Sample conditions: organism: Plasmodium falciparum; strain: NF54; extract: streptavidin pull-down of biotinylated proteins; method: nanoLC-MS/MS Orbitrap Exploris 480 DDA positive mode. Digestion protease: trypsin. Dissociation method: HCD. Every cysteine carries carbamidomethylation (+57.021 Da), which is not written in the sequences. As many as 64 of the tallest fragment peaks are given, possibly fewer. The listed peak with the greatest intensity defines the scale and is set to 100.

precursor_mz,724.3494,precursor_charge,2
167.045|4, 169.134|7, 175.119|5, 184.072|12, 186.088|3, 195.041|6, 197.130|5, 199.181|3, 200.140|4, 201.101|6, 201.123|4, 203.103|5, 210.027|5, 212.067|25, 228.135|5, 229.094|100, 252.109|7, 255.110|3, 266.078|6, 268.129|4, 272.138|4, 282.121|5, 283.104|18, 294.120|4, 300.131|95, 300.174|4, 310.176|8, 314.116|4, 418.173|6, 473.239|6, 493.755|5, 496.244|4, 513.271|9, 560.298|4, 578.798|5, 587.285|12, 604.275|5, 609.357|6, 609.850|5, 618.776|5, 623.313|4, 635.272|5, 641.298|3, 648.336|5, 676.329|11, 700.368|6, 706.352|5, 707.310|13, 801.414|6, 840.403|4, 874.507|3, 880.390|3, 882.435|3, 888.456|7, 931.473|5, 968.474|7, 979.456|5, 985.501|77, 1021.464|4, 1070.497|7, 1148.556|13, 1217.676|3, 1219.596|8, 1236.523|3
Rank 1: NNAYPSTLNYYK
Assignment confidence: 99%
Alternative assignments: none
Modified residues: none
Elemental formula: C66H94N16O21
Precursor mass error: +4.4 ppm
Intensity explained: 68%
Bond coverage: 9 of 11
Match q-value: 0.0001
Measured neutral mass: 1446.684 Da
Residues whose order the peaks leave open: Y11-K12
Ion assignments: b2 229.094; b3 300.131; y8 985.501; b2-17 212.067; b3-17 283.104; y9 1148.556; y4 587.285; int(PSTLNY) 676.329; int(PSTLN) 513.271; y10 1219.596; y2 310.176; y8-17 968.474; y7 888.456; y3 473.239; y6 801.414; y5 700.368; a2 201.101; b3-18 282.121; int(LN) 228.135; int(LN-28) 200.140; a3 272.138; int(NA) 186.088